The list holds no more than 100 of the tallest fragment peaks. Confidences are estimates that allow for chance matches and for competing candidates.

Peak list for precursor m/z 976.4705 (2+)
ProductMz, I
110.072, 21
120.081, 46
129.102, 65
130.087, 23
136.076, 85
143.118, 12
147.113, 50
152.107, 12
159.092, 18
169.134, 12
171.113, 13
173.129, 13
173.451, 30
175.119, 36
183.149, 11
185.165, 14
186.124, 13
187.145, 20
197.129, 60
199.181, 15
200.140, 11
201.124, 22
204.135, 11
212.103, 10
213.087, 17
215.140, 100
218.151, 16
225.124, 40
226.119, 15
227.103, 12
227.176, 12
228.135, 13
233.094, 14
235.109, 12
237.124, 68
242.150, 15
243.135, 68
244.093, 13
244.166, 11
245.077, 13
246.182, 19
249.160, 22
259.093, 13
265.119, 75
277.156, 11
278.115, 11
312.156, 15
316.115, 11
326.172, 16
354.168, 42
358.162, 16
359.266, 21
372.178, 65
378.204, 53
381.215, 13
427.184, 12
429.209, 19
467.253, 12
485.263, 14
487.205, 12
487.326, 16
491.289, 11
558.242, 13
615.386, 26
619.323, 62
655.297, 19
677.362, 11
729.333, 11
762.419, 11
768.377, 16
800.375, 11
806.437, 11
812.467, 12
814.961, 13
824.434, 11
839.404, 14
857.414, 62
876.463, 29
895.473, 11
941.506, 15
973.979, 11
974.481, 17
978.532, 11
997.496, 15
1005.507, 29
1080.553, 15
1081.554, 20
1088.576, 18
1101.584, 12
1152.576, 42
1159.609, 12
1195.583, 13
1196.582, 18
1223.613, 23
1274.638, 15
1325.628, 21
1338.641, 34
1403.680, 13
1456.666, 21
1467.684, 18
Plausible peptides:
1) EIELEDAFENM[Oxidation]GAQLVK	0.99
Molecular formula: C84H134N20O31S | Calculated monoisotopic mass: 1950.9245 Da | Explained intensity: 41% | Precursor neutral mass: 1950.926 Da
What each peak is:
- immonium F, 120.081
- y(1)-H2O+, 129.102
- y(1)-NH3+, 130.087
- y(1)+, 147.113
- a(2)+, 215.140
- b(2)-H2O+, 225.124
- b(2)+, 243.135
- y(2)+, 246.182
- int(EDA), 316.115
- b(3)-H2O+, 354.168
- int(LED), 358.162
- y(3)+, 359.266
- b(3)+, 372.178
- b(4)-H2O+, 467.253
- b(4)+, 485.263
- int(ELED), 487.205
- y(4)+, 487.326
- y(6)+, 615.386
- b(6)+, 729.333
- y(7)+, 762.419
- b(7)+, 800.375
- y(8)-CH4SO+, 812.467
- y(8)+, 876.463
- y(9)-CH4SO+, 941.506
- y(9)+, 1005.507
- y(10)-CH4SO+, 1088.576
- y(10)+, 1152.576
- y(11)-CH4SO+, 1159.609
- y(11)+, 1223.613
- y(12)-CH4SO+, 1274.638
- y(12)+, 1338.641
- y(13)-CH4SO+, 1403.680
- y(13)+, 1467.684

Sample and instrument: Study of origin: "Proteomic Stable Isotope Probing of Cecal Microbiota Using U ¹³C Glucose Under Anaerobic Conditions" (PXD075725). Recorded for this sample: organism: mouse cecal microbiota; treatment: 100% U-13C glucose labelling; medium: deoxygenated M9 medium with 0.3 g/L sodium thioglycolate; setting: anaerobic incubation. The proteins had been digested by trypsin. Precursors were fragmented using HCD; instrument: Orbitrap Fusion Lumos.